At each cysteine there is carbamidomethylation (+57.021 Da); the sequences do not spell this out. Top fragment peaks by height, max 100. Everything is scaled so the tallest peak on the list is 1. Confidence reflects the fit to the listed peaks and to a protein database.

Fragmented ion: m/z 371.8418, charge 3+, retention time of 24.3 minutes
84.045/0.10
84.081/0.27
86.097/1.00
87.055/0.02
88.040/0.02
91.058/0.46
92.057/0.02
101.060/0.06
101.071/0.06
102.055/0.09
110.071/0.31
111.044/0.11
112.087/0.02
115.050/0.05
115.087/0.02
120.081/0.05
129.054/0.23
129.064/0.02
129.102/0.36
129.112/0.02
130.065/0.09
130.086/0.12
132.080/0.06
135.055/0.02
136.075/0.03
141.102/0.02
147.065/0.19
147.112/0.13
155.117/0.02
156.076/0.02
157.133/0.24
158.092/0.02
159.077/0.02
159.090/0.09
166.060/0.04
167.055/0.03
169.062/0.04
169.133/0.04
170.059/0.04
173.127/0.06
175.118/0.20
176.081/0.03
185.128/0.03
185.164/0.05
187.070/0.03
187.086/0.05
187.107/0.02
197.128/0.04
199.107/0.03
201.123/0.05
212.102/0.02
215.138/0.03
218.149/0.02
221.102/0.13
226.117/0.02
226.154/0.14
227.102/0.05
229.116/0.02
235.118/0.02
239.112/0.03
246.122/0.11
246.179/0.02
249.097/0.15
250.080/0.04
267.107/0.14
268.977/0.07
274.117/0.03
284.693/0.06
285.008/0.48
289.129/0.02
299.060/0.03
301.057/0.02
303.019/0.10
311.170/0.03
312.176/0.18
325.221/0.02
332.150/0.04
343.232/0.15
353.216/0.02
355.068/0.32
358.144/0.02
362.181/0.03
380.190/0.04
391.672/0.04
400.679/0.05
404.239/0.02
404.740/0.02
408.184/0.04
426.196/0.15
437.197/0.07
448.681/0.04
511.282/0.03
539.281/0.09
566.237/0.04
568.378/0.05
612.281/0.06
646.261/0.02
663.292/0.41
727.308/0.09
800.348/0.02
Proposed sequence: ALEHPEMMR (0.99)
Modified residues: none | Molecular formula: C46H76N14O14S2 | Theoretical neutral mass: 1112.5107 Da | Backbone bonds with an ion: 6 of 8 | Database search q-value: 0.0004 | Protein match: 2-dehydropantoate 2-reductase (NITMOv2_2466, A0A0K2GDD7) | Organism: Nitrospira moscoviensis | Precursor neutral mass: 1112.504 Da
Peaks accounted for:
ion	m/z
imm E-H2O	84.045
imm L/I	86.097
imm E	102.055
imm H	110.071
imm R-NH3	112.087
imm R	129.112
a2	157.133
y1-NH3	158.092
y1	175.118
b2	185.128
b4^2	226.117
y2-NH3	289.129
y5^2	332.150
int. PEM	358.144
int. LEH-H2O	362.181
int. LEH	380.190
y6-H2O^2	391.672
y6^2	400.679
y3	437.197
y4	566.237
y5-NH3	646.261
y5	663.292
y6	800.348

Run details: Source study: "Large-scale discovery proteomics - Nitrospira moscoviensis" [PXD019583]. The sample derives from Nitrospira moscoviensis. Recorded for this sample: run type: fraction series; strain: M-1; genome: NZ_CP011801.1; material: cells; medium: NOB mineral salts medium with nitrite; setting: membrane bioreactor, steady state; extract: soluble protein fraction, high pH reversed-phase fractionated; fraction: high pH fraction 3. Protease for the digest: trypsin. The data come from Q Exactive.